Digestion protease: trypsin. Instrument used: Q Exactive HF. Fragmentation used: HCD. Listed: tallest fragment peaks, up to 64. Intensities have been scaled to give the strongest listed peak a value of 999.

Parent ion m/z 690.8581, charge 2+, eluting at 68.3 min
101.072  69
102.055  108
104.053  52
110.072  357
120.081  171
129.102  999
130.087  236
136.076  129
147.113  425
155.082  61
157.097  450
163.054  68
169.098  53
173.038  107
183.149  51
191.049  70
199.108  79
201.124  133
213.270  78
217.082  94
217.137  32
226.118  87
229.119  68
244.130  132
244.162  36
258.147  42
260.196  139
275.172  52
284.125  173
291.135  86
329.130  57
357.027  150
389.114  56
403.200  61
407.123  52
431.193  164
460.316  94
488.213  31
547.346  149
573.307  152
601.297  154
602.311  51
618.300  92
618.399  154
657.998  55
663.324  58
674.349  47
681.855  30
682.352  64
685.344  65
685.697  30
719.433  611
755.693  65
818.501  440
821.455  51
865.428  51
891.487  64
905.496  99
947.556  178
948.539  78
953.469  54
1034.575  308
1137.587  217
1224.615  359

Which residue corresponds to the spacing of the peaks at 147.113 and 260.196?
A gap of 113.083 fits leucine or isoleucine (L/I), residue mass 113.084.

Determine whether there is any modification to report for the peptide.
No modifications to list.

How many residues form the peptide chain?
14 amino acid residues.

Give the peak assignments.
147.113	y1 +K
260.196	y2 +I
460.316	y4 +SL
547.346	y5 +S
719.433	y7 +TA
818.501	y8 +V
1034.575	y10 +SE
1137.587	y11 +C
1224.615	y12 +S
157.097	b2 +GV
244.130	b3 +S
130.087	y1-NH3
226.118	b3-H2O
329.130	b4-H2O
129.102	a2
681.855	precursor-H2O 2+
682.352	precursor-NH3 2+
163.054	int(SC-CO)
173.038	int(SC-H2O)
191.049	int(SC)
201.124	int(VT)
217.082	int(SE)
229.119	int(EV)
407.123	int(SCSE)
102.055	immonium E

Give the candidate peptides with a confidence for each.
GVSCSEVTASSLIK
Confidence: high

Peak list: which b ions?
b2 and b3.

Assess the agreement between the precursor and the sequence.
Referenced to the computed m/z of 690.8556, the error is +3.6 ppm.

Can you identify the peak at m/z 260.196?
The m/z 260.196 peak is y2, meaning the last 2 residues (IK), charge 1+.

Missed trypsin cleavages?
Missed sites: 0.